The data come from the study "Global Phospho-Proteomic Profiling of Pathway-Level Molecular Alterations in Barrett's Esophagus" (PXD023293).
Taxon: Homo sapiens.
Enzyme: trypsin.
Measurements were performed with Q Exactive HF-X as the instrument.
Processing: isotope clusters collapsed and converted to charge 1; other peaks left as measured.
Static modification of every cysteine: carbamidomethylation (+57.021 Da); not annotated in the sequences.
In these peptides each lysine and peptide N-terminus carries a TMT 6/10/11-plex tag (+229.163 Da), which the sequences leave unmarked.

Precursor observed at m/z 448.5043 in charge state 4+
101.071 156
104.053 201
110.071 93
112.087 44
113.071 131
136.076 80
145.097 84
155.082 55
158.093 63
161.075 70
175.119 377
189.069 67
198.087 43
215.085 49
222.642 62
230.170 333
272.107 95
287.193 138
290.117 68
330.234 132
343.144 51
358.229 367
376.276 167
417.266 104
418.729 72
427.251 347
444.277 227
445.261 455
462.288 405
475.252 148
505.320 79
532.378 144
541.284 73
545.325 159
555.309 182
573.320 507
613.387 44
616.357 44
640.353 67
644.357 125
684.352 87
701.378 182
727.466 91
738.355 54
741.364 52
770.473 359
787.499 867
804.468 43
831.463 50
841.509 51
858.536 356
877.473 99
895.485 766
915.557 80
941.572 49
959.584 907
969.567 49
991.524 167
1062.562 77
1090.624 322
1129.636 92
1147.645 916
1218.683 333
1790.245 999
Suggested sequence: GASQAGMTAPGTKR
Confidence: firm
Chemical formula: C69[13C]8H133N21[15N]2O23S; Calculated monoisotopic mass: 1789.9874 Da; Mass error: +0.4 ppm; Matched intensity: 67%; Bond coverage: 11 of 13; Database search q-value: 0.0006; Protein: Calponin-1 (CNN1, P51911); Residues the ladder does not order: P10-T12
Fragment assignments:
101.071  imm(Q)
104.053  imm(M)
112.087  imm(R-NH3)
155.082  internal PG
158.093  y1-NH3
161.075  internal GM-CO
175.119  y1
189.069  internal GM
230.170  tag ion
272.107  internal GMT-H2O
287.193  b1
290.117  internal GMT
330.234  a2
358.229  b2
417.266  a3
427.251  b3-H2O
445.261  b3
532.378  y2
545.325  a4
555.309  b4-H2O
573.320  b4
613.387  internal PGTK
644.357  b5
684.352  b6-NH3
701.378  b6
770.473  y5-NH3
787.499  y5
841.509  y6-NH3
858.536  y6
941.572  y7-H2O
959.584  y7
1090.624  y8
1129.636  y9-H2O
1147.645  y9
1218.683  y10